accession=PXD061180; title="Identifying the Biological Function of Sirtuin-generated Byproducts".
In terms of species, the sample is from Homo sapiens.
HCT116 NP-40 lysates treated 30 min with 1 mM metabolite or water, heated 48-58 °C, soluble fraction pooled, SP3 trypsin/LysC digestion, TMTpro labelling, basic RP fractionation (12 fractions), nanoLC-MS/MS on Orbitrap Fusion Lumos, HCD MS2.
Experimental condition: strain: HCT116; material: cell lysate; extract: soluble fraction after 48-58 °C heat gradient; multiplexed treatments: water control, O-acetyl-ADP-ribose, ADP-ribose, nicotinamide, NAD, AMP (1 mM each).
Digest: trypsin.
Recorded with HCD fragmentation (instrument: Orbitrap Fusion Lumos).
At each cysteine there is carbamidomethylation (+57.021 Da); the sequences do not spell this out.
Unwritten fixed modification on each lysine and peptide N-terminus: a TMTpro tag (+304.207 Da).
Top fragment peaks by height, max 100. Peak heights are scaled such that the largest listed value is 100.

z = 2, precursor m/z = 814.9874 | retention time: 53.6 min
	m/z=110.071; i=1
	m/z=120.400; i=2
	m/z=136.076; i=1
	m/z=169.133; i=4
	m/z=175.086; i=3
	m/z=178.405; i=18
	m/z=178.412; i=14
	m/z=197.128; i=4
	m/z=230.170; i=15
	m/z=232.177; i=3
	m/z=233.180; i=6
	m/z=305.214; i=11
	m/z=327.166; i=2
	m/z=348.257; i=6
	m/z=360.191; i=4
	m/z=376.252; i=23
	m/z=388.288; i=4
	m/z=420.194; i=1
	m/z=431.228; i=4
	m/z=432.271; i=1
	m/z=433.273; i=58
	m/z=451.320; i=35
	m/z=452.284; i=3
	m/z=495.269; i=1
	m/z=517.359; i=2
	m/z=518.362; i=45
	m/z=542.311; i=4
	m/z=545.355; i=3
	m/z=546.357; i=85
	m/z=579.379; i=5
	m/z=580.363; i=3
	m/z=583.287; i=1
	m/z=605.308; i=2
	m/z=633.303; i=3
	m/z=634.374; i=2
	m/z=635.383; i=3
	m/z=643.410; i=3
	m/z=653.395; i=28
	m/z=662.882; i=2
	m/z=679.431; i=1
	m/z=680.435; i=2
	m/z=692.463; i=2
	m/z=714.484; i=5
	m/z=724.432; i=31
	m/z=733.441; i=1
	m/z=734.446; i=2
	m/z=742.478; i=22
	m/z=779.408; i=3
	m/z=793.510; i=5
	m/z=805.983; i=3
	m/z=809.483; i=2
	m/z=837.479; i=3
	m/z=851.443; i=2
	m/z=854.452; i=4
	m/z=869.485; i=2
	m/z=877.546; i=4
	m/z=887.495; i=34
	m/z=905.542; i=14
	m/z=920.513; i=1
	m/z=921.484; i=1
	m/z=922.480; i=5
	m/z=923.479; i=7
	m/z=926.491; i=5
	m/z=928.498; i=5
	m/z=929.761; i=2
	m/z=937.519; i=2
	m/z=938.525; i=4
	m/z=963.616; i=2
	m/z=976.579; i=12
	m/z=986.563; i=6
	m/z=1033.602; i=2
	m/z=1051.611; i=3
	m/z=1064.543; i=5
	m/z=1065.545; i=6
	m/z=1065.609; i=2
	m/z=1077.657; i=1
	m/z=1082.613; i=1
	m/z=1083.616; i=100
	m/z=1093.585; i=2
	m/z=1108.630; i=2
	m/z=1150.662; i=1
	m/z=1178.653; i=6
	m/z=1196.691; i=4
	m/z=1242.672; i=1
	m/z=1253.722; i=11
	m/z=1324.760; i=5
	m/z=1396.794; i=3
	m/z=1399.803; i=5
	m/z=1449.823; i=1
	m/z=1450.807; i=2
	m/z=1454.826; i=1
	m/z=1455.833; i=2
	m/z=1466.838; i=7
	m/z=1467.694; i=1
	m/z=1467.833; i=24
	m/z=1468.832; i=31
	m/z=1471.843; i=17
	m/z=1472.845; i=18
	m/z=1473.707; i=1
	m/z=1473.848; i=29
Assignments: 451.320 y1, 653.395 y2, 724.432 y3, 887.495 y4, 986.563 y5, 1083.616 y6, 542.311 y6^2, 1196.691 y7, 1253.722 y8, 376.252 b1, 433.273 b2, 546.357 b3, 643.410 b4, 742.478 b5, 905.542 b6, 976.579 b7, 1178.653 b8, 635.383 y2-H2O, 869.485 y4-H2O, 348.257 a1, 518.362 a3, 714.484 a5, 877.546 a6, 1150.662 a8, 805.983 p-H2O^2, 169.133 int. PV-CO, 197.128 int. PV, 360.191 int. PVY, 431.228 int. PVYA, 633.303 int. PVYAW(ox), 136.076 Y immonium, 305.214 intact tag
Match: AGIPVYAW(ox)K (good, 90%)
Modifications: oxidation on W8
Molecular formula: C66[13C]14H123N13[15N]4O18
Theoretical neutral mass: 1627.9583 Da
Precursor error: +1.2 ppm
Matched intensity: 64%
Bonds covered: 8 of 8
From protein: Adenosylhomocysteinase (AHCY, P23526)
Taxon: Homo sapiens
Neutral mass: 1627.960 Da